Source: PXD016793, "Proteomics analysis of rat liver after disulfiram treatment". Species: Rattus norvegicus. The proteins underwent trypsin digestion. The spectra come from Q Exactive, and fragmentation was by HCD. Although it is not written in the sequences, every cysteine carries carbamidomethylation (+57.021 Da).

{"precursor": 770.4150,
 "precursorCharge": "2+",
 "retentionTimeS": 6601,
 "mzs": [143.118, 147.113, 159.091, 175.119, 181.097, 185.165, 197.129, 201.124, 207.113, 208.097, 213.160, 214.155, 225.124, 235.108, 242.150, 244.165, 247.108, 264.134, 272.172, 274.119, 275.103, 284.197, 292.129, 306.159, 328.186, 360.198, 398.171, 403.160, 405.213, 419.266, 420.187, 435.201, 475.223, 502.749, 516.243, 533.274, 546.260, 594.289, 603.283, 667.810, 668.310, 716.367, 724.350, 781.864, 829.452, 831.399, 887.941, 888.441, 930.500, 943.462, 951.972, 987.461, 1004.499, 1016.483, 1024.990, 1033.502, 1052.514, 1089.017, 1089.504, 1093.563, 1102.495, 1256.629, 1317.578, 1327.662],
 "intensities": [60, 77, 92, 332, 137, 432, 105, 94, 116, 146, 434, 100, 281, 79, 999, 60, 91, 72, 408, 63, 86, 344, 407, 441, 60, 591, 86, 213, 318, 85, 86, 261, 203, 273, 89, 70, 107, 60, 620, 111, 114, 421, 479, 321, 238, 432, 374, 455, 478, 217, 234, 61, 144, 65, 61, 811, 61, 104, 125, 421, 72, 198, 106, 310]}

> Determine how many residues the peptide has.
14 residues in total.

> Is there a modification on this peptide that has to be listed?
Yes, as follows: deamidation on N11.

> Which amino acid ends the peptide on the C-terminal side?
The residue is arginine (R).

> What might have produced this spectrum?
LVAYYTLIGAN[Deamidated]GQR (prob. 0.99)

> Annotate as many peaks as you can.
175.12  y1
185.17  a2
213.16  b2
242.15  internal IGA
284.20  b3
360.20  y3
398.17  internal AYY
475.22  y4
546.26  y5
603.28  y6
716.37  y7
829.45  y8
930.50  y9
1093.56  y10
1256.63  y11
1327.66  y12

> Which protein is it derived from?
Complement C3 (C3, P01026), residues 530 to 543.